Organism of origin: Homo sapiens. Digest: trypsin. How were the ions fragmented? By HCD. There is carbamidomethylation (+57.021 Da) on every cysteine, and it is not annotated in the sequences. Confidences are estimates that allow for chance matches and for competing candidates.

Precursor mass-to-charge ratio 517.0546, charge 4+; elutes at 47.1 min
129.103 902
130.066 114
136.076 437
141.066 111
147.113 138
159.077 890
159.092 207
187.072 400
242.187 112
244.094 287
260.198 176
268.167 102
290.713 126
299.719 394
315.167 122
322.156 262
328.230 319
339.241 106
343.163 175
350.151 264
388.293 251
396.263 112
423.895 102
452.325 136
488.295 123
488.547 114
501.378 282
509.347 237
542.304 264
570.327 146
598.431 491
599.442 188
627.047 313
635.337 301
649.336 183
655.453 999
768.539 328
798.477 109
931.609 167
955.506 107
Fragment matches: {"y1 +K": 147.113, "y2 +I": 260.198, "y3 +K": 388.293, "y4 +L": 501.378, "y5 +P": 598.431, "y5 2+": 299.719, "y6 +G": 655.453, "y6 2+": 328.230, "y7 +L": 768.539, "y8 +Y": 931.609, "y16 3+": 627.047, "y17 4+ +A": 488.295, "b2 +DA": 187.072, "b3 +G": 244.094, "b4 +V": 343.163, "b6 +KV": 570.327, "b11 2+": 649.336, "y1-H2O": 129.103, "y2-H2O": 242.187, "a2": 159.077, "a4": 315.167, "internal-LGP": 268.167, "internal-YW-CO": 322.156, "internal-PLK": 339.241, "internal-YW": 350.151, "internal-GPLK": 396.263, "internal-PLKI": 452.325, "Y immonium": 136.076, "W immonium": 159.092, "y17 4+ isotope": 488.547}
Leading candidate: DAGVKVSKYWYLGPLKIK [very high]
Mods: none
Precursor error: +5.9 ppm
Explained intensity: 84%
Protein's organism: Homo sapiens
Order not shown by the fragments: K5-V6, S7-W10